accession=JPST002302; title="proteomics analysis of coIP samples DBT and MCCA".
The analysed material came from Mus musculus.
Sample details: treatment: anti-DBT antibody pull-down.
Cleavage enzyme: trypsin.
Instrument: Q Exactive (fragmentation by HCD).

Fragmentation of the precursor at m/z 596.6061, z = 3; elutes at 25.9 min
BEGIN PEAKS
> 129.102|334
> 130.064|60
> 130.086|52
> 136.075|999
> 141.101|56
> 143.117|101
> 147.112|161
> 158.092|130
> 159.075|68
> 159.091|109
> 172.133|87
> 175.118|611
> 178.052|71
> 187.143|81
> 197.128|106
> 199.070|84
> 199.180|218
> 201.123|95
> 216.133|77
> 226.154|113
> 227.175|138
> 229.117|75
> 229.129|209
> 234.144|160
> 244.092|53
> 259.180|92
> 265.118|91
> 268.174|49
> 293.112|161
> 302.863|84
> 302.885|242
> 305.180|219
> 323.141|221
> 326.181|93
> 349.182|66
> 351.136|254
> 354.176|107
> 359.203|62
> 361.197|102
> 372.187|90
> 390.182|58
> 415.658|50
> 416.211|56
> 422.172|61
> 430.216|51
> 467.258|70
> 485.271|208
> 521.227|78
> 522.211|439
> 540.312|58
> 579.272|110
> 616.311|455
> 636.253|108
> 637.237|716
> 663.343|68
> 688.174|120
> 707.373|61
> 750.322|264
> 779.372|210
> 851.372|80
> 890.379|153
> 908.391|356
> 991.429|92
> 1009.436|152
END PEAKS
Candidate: not identified
Measured neutral mass: 1786.796 Da